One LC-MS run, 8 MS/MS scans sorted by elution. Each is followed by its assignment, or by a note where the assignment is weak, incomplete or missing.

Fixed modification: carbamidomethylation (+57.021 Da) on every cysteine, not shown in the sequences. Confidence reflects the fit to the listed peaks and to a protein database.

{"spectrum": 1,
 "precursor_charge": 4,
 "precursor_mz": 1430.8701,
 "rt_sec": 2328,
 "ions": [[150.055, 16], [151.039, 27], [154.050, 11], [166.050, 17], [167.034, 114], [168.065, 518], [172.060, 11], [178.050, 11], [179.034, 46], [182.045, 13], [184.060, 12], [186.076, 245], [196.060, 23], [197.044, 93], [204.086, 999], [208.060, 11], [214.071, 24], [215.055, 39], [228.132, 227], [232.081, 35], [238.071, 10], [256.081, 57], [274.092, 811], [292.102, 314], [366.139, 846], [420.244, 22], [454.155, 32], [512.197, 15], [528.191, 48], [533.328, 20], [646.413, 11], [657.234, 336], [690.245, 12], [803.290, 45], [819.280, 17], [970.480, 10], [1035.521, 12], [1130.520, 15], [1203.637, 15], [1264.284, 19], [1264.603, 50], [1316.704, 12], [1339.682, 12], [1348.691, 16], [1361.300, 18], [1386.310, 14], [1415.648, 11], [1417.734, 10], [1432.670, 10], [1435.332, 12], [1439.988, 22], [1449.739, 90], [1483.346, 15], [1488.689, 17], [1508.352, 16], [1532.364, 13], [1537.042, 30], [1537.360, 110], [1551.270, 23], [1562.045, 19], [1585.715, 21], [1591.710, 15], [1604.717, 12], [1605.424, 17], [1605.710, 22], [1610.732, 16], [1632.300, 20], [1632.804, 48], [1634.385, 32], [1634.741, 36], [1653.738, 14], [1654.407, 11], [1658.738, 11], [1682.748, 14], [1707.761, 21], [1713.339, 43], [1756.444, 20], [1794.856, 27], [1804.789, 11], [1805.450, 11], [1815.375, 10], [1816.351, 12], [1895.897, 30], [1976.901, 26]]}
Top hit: M(+15.99)VSHHNLTTGATLINEQWLLTTAK carrying about 3024 Da of N-glycan of unsettled composition, taking the precursor as the M+1 isotope peak
Posterior probability: 0.90
Ions assigned: 168.07: oxonium HexNAc-2H2O, 186.08: oxonium HexNAc-H2O, 204.09: oxonium HexNAc, 228.13: NL internal, 274.09: oxonium NeuAc-H2O, 292.10: oxonium NeuAc, 366.14: oxonium HexHexNAc, 420.24: y4, 512.20: oxonium HexHexNAcFuc, 528.19: oxonium Hex2HexNAc, 533.33: y5, 646.41: y6, 657.23: oxonium HexHexNAcNeuAc, 1203.64: y10, 1449.74: Y1²⁺, 1551.27: Y2²⁺, 1632.30: Y3²⁺, 1632.80: Y3²⁺ 13C, 1713.34: Y4²⁺

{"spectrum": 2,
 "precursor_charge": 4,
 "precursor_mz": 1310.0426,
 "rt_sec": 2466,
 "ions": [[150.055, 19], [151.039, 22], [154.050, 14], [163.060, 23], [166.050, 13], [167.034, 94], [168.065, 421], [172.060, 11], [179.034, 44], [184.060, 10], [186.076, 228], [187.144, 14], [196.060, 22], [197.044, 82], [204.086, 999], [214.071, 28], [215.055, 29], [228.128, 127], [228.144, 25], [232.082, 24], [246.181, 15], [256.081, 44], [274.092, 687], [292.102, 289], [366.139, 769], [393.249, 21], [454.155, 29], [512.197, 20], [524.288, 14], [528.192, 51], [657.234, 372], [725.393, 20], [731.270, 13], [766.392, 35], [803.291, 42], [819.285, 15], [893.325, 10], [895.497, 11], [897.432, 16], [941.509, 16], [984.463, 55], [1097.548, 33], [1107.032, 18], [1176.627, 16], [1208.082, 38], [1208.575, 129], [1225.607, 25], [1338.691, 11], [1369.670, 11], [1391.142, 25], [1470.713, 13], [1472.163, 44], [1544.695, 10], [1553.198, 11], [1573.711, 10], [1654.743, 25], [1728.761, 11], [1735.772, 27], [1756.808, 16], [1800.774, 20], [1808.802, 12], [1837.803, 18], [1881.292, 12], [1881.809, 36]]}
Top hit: TLNQSSDELQLSMGNAMFVK carrying about 3024 Da of N-glycan of unsettled composition
Posterior probability: 0.90
Ions assigned: 168.07: oxonium HexNAc-2H2O, 186.08: oxonium HexNAc-H2O, 187.14: a2, 204.09: oxonium HexNAc, 246.18: y2, 274.09: oxonium NeuAc-H2O, 292.10: oxonium NeuAc, 366.14: oxonium HexHexNAc, 393.25: y3, 512.20: oxonium HexHexNAcFuc, 524.29: y4, 528.19: oxonium Hex2HexNAc, 657.23: oxonium HexHexNAcNeuAc, 766.39: y7, 897.43: y8, 984.46: y9, 1097.55: y10, 1107.03: Y0²⁺, 1208.58: y11-NH3, 1225.61: y11, 1338.69: y12, 1391.14: Y3²⁺, 1472.16: Y4²⁺, 1553.20: Y5²⁺, 1756.81: y16

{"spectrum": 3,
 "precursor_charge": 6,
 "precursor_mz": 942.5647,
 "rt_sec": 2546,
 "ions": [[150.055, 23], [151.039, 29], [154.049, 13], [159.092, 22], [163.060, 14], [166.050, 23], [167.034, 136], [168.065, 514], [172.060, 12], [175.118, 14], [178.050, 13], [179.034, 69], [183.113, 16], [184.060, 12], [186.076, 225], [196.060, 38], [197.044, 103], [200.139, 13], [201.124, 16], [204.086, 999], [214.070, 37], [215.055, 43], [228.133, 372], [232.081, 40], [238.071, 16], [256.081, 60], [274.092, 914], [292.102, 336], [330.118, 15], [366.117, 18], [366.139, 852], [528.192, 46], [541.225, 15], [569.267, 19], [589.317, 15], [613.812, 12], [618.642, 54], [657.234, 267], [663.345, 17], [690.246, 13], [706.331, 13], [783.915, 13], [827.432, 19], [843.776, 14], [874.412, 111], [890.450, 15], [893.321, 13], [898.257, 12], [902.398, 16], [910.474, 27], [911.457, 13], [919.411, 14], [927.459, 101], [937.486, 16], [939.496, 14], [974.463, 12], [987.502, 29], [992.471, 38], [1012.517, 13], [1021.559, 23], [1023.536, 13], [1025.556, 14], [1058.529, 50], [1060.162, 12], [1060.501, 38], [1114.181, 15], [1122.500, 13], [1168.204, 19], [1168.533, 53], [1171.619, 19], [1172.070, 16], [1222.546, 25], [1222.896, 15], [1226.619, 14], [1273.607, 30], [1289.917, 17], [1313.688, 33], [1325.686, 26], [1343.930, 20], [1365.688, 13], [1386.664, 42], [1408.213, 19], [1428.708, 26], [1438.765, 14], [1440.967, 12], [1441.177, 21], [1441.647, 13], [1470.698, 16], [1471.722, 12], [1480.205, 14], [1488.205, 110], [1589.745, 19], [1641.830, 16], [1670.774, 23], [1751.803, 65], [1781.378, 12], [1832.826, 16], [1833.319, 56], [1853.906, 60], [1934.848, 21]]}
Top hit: NISDGFDGIPDNVDAALALPAHSYSGR, glycosylated (about 2878 Da of glycan, composition uncertain)
Posterior probability: 0.90
Ions assigned: 168.07: oxonium HexNAc-2H2O, 175.12: y1, 183.11: IS-H2O internal, 186.08: oxonium HexNAc-H2O, 200.14: a2, 201.12: IS internal, 204.09: oxonium HexNAc, 228.13: b2, 274.09: oxonium NeuAc-H2O, 292.10: oxonium NeuAc, 366.14: oxonium HexHexNAc, 528.19: oxonium Hex2HexNAc, 541.23: PDNVD internal, 569.27: y5, 618.64: y18³⁺, 657.23: oxonium HexHexNAcNeuAc, 706.33: y6, 874.41: y8, 902.40: b9-NH3, 919.41: b9, 927.46: y18²⁺, 987.50: y9, 992.47: Y1³⁺, 1012.52: y20²⁺, 1058.53: y10, 1060.16: Y2³⁺, 1060.50: Y2³⁺ 13C, 1114.18: Y3³⁺, 1168.20: Y4³⁺, 1168.53: Y4³⁺ 13C, 1171.62: y11, 1172.07: y23²⁺, 1313.69: y13, 1386.66: Y0²⁺, 1428.71: y14, 1488.21: Y1²⁺, 1589.75: Y2²⁺, 1641.83: y16, 1670.77: Y3²⁺, 1751.80: Y4²⁺, 1832.83: Y5²⁺, 1833.32: Y5²⁺ 13C, 1853.91: y18

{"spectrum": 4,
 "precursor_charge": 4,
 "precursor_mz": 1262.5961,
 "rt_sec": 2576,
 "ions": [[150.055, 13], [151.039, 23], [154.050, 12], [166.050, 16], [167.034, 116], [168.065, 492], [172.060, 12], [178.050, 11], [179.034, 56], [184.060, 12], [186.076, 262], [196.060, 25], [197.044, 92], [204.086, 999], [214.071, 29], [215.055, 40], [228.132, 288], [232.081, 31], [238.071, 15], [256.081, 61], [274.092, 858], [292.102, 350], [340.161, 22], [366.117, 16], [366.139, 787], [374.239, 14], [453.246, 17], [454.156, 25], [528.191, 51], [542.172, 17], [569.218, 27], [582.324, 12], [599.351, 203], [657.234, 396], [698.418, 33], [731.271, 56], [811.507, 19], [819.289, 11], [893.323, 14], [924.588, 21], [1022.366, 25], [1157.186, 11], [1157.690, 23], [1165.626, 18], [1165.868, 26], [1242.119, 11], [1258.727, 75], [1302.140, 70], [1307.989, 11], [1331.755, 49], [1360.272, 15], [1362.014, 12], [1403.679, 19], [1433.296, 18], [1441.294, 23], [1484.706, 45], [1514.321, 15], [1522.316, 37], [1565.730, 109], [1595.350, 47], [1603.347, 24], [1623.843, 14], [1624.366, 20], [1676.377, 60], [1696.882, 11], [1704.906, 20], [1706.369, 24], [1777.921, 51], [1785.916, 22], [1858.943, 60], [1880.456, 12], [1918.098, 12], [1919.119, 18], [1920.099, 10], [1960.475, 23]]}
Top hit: VGQLQLSHNLSLVILVPQNLK carrying about 2733 Da of N-glycan of unsettled composition, taking the precursor as the M+1 isotope peak
Posterior probability: 0.90
Ions assigned: 168.07: oxonium HexNAc-2H2O, 186.08: oxonium HexNAc-H2O, 204.09: oxonium HexNAc, 228.13: NL internal, 274.09: oxonium NeuAc-H2O, 292.10: oxonium NeuAc, 340.16: PQN internal, 366.14: oxonium HexHexNAc, 374.24: y3, 453.25: PQNL internal, 528.19: oxonium Hex2HexNAc, 582.32: y5-NH3, 599.35: y5, 657.23: oxonium HexHexNAcNeuAc, 698.42: y6, 811.51: y7, 924.59: y8, 1157.19: Y0²⁺, 1157.69: Y0²⁺ 13C, 1258.73: Y1²⁺, 1331.76: Y1+Fuc²⁺, 1360.27: Y2²⁺, 1433.30: Y2+Fuc²⁺, 1441.29: Y3²⁺, 1522.32: Y4²⁺, 1603.35: Y5²⁺

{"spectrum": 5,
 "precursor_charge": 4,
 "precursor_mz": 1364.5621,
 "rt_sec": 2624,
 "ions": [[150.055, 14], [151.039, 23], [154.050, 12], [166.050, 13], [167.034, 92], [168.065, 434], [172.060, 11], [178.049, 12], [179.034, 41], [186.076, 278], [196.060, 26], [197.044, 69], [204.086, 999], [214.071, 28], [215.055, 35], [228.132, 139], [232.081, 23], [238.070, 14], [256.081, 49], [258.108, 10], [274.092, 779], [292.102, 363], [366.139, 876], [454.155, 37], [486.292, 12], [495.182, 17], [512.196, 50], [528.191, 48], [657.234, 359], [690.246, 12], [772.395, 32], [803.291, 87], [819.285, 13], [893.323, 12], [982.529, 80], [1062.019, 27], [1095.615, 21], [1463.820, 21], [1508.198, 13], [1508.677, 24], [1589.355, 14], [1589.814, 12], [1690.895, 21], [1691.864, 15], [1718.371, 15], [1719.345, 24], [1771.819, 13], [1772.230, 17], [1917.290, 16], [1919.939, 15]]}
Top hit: not identified

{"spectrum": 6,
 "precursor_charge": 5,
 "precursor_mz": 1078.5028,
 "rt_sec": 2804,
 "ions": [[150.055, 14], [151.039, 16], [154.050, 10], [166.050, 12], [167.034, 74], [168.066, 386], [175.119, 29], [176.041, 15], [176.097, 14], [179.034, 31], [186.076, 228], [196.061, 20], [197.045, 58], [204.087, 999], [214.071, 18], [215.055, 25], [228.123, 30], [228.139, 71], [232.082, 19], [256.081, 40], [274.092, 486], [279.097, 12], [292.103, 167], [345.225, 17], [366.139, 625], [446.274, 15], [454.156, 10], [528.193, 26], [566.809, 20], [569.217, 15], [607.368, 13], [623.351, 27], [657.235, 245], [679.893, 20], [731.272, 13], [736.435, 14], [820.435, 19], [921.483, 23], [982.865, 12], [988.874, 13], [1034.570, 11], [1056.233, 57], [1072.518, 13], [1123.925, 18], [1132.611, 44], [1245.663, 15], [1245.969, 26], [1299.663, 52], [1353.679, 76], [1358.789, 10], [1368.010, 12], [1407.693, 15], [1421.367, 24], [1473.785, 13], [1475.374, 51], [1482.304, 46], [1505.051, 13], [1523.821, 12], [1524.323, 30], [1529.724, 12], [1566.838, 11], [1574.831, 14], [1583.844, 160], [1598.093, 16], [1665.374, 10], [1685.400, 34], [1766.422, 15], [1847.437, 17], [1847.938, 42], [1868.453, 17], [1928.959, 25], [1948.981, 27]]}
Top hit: LSLHRPALEDLLLGSEANLTCTLTGLR, glycosylated (about 2425 Da of glycan, composition uncertain)
Posterior probability: 0.90
Ions assigned: 168.07: oxonium HexNAc-2H2O, 175.12: y1, 186.08: oxonium HexNAc-H2O, 204.09: oxonium HexNAc, 274.09: oxonium NeuAc-H2O, 292.10: oxonium NeuAc, 345.23: y3, 366.14: oxonium HexHexNAc, 446.27: y4, 528.19: oxonium Hex2HexNAc, 566.81: b10²⁺, 607.37: b5, 623.35: b11²⁺, 657.24: oxonium HexHexNAcNeuAc, 679.89: b12²⁺, 736.44: b13²⁺, 820.44: y7, 921.48: y8, 1034.57: y9, 1056.23: Y1³⁺, 1123.93: Y2³⁺, 1132.61: b10, 1358.79: b12, 1482.30: Y0²⁺, 1583.84: Y1²⁺, 1766.42: Y3²⁺, 1847.44: Y4²⁺, 1847.94: Y4²⁺ 13C

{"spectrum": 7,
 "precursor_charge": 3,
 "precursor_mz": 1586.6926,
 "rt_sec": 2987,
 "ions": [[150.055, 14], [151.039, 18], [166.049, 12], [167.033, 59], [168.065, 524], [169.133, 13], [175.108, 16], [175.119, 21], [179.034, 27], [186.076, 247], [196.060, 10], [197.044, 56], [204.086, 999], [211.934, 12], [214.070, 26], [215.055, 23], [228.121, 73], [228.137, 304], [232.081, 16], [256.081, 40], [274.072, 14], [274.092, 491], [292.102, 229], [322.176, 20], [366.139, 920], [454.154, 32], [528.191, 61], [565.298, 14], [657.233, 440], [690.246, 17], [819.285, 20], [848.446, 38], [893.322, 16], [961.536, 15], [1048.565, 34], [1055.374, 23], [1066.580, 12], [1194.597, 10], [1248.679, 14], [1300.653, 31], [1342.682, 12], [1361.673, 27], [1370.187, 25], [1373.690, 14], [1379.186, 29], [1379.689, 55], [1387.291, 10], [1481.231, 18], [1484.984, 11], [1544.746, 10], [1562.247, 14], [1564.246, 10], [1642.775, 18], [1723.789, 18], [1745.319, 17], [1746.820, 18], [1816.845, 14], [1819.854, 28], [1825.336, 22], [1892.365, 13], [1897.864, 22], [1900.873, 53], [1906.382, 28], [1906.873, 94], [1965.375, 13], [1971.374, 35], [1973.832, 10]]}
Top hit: unknown

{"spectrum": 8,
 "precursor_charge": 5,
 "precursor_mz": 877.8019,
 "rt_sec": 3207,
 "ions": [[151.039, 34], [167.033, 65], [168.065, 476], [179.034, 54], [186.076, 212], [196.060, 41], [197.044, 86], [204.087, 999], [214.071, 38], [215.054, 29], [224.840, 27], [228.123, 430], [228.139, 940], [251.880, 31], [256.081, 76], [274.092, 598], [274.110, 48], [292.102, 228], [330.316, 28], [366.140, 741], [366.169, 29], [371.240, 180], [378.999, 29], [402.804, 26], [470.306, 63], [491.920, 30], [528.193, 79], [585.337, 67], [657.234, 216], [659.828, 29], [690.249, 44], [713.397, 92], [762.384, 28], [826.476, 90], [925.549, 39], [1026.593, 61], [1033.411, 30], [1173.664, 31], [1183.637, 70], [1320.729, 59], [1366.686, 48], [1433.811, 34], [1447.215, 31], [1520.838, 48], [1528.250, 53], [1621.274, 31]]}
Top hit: VSNQTLSLFFTVLQDVPVR, glycosylated (about 2222 Da of glycan, composition uncertain)
Posterior probability: 0.90
Ions assigned: 168.07: oxonium HexNAc-2H2O, 186.08: oxonium HexNAc-H2O, 204.09: oxonium HexNAc, 274.09: oxonium NeuAc-H2O, 292.10: oxonium NeuAc, 366.14: oxonium HexHexNAc, 371.24: y3, 470.31: y4, 528.19: oxonium Hex2HexNAc, 585.34: y5, 657.23: oxonium HexHexNAcNeuAc, 713.40: y6, 826.48: y7, 925.55: y8, 1026.59: y9, 1173.66: y10, 1183.64: Y1²⁺, 1320.73: y11, 1433.81: y12, 1447.22: Y4²⁺, 1520.84: y13, 1528.25: Y5²⁺

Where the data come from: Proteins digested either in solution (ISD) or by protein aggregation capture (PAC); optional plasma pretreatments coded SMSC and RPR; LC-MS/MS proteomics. Recorded for this sample: material: serum. Digested with trypsin. Note that fragmentation was by HCD.